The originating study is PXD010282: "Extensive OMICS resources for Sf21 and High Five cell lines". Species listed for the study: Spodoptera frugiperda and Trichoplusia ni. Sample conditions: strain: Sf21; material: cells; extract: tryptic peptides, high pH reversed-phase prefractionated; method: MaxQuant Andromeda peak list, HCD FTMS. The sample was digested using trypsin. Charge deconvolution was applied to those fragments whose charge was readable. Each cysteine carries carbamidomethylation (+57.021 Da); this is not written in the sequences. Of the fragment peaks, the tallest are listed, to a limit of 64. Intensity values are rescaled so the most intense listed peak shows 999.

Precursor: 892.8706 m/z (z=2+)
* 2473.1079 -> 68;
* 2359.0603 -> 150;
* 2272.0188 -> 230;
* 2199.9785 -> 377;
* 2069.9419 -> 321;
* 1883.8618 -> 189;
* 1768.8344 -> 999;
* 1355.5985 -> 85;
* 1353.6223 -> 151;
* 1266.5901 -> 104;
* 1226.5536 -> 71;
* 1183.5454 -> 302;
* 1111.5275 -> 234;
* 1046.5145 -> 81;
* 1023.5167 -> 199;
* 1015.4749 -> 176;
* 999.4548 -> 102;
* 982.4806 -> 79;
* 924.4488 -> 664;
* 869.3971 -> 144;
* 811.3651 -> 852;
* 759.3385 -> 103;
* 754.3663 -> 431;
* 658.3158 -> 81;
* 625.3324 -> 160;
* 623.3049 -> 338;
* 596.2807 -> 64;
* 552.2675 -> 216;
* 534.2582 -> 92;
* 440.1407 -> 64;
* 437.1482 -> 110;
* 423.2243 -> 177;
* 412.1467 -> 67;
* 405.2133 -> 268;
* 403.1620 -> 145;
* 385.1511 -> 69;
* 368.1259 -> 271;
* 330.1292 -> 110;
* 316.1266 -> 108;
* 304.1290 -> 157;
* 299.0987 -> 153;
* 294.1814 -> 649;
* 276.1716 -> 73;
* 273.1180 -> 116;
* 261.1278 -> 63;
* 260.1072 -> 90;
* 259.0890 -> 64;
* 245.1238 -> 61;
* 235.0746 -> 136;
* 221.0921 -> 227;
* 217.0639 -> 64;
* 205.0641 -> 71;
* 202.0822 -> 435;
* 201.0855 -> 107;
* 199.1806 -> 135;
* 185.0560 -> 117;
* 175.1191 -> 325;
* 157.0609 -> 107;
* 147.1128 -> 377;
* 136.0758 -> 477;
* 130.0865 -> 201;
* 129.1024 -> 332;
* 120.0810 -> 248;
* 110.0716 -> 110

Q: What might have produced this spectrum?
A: YGM(ox)SM(ox)CVLGMAEEFK 0.99

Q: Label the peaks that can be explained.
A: 811.3651 = y7 | 924.4488 = y8 | 294.1814 = y2 | 136.0758 = imm. Y | 147.1128 = y1 | 623.3049 = y5 | 129.1024 = y1-H2O | 1183.5454 = y10 | 368.1259 = b3 | 405.2133 = y3-H2O | 120.0810 = imm. F | 221.0921 = b2 | 552.2675 = y4 | 130.0865 = y1-NH3 | 1023.5167 = y9 | 423.2243 = y3 | 304.1290 = b3-CH4SO | 1353.6223 = y12-CH4SO | 235.0746 = int(M(ox)S) | 437.1482 = b4-H2O | 330.1292 = int(AEE) | 201.0855 = int(AE) | 1266.5901 = y11-CH4SO | 534.2582 = y4-H2O | 260.1072 = int(CV) | 276.1716 = y2-H2O | 205.0641 = int(GM(ox)) | 217.0639 = int(M(ox)S-H2O)

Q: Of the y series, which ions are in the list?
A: y1, y2, y3, y4, y5, y7, y8, y9 and y10.